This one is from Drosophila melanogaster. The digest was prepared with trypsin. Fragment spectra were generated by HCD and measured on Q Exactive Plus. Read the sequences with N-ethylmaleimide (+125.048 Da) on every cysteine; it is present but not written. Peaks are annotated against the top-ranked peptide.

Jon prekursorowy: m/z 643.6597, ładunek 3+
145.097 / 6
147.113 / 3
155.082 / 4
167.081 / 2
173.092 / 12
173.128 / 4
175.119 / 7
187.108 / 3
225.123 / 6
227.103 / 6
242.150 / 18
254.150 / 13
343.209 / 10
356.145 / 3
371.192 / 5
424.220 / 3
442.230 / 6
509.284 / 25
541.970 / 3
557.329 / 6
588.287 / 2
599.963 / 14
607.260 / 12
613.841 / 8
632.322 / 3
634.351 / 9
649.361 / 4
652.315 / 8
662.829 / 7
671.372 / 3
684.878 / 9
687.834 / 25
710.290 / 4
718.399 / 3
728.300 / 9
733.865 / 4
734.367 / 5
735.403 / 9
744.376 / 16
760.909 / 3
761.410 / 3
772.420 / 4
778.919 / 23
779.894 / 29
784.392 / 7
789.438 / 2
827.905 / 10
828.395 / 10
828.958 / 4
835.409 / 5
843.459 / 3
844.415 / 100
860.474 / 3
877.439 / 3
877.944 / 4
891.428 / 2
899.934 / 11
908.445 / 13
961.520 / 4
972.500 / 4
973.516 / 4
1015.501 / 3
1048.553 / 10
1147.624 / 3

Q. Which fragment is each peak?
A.
175.12  y1
588.29  y9 2+
652.32  y10 2+
687.83  y11 2+
744.38  y12 2+
779.89  y13 2+
844.42  y14 2+
908.45  y15 2+
242.15  b2
371.19  b3
442.23  b4
835.41  y14-H2O 2+
899.93  y15-NH3 2+
225.12  b2-NH3
424.22  b4-H2O

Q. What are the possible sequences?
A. IQEAIAQAEEEERKER
How sure: 99%

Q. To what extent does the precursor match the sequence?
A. The m/z calculates to 643.6606, so the error is -1.4 ppm.

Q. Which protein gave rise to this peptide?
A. Hsp90 co-chaperone Cdc37 (Cdc37, Q24276), residues 267 to 282.

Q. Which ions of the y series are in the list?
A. y1, y9, y10, y11, y12, y13, y14 and y15.